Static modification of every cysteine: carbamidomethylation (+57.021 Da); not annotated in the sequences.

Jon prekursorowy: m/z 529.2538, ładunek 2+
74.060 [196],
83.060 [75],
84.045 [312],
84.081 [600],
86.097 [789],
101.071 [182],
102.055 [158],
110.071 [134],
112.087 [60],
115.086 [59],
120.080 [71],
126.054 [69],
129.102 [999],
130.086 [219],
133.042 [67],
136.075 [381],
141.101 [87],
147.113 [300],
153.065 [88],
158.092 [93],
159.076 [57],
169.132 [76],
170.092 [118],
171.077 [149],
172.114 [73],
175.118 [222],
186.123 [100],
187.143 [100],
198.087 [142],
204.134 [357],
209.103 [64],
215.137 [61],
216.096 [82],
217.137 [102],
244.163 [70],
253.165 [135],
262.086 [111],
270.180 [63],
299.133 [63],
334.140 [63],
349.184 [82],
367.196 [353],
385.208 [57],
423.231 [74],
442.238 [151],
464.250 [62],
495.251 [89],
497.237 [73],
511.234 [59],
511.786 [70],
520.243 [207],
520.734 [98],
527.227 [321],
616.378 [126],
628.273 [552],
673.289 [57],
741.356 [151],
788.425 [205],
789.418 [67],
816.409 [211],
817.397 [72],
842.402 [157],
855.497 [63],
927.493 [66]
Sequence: QSTLTCYGK
Reliability: 99%
Molecular formula: C44H72N12O16S
Bond coverage: 7 of 8
Precursor neutral mass: 1056.493 Da
Order not fixed by the main ion series: Q1-S2
Assigned peaks: 74.060 [imm. T]; 84.045 [imm. Q-NH3]; 84.081 [imm. K-NH3]; 86.097 [imm. L/I]; 101.071 [a1]; 129.102 [y1-H2O]; 130.086 [y1-NH3]; 133.042 [imm. C(cam)]; 136.075 [imm. Y]; 147.113 [y1]; 186.123 [y2-H2O]; 187.143 [int(TL-CO)]; 198.087 [b2-H2O]; 204.134 [y2]; 215.137 [int(TL)]; 216.096 [b2]; 262.086 [int(TC)]; 299.133 [b3-H2O]; 349.184 [y3-H2O]; 367.196 [y3]; 520.243 [parent-H2O++]; 520.734 [parent-NH3++]; 527.227 [y4]; 628.273 [y5]; 673.289 [b6-H2O]; 741.356 [y6]; 842.402 [y7]

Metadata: The biological source of the sample is Mytilus edulis. Experimental condition: material: digestive gland mitochondria; extract: phosphoprotein enrichment; treatment: hypoxia-reoxygenation (10 min anoxia, 15 min reoxygenation). The sample was digested using trypsin. MS used: Q Exactive.